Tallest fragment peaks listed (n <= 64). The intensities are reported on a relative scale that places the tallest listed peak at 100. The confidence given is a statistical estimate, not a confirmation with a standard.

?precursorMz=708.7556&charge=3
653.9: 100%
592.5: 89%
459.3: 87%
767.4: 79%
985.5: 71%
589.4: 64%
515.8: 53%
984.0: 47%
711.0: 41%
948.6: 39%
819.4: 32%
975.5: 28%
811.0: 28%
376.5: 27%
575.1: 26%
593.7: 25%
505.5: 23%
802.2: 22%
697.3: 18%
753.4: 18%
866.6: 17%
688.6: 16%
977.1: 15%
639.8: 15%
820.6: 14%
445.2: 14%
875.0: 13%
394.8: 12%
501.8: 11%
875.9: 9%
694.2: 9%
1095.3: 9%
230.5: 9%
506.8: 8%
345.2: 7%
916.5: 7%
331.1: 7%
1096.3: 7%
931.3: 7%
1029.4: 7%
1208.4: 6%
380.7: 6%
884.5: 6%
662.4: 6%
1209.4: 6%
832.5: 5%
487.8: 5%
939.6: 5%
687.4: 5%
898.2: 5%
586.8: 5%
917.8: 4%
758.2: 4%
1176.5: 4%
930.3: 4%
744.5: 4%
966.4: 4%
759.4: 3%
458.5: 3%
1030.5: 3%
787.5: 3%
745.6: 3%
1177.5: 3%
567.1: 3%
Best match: [+229.1629]-TK[+229.1629]VELFENLSEK[+229.1629]
Chance of being right: 99%
Chemical formula: C88[13C]12H165N18[15N]3O28; Precursor mass error: +0.1 ppm; Share of listed intensity explained: 46%; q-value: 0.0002; From protein: Dystonin (DST, Q03001); Residues: 4266-4277; Taxon: Homo sapiens; Precursor neutral mass: 2123.245 Da; Order not shown by the fragments: N8-L9
Peak assignments: y1 376.5, y2 505.5, y3 592.5, y5 819.4, y6 948.6, b1 331.1, b2 688.6, b3 787.5, b3^2+ 394.8, b4^2+ 459.3, b5^2+ 515.8, b6^2+ 589.4, b9^2+ 767.4, b11^2+ 875.0, b9-H2O^2+ 758.2, y3 13C 593.7

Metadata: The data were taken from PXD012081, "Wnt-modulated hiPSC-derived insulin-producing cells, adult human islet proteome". The specimen is from Homo sapiens. Recorded for this sample: run type: fraction series; material: hiPSC-derived pancreatic endocrine cells and adult pancreatic islets (mixed in TMT pool); extract: basic pH reversed-phase peptide fraction. Digest: trypsin. Measured on Orbitrap Fusion (CID). Fragment tolerance: 0.5 m/z.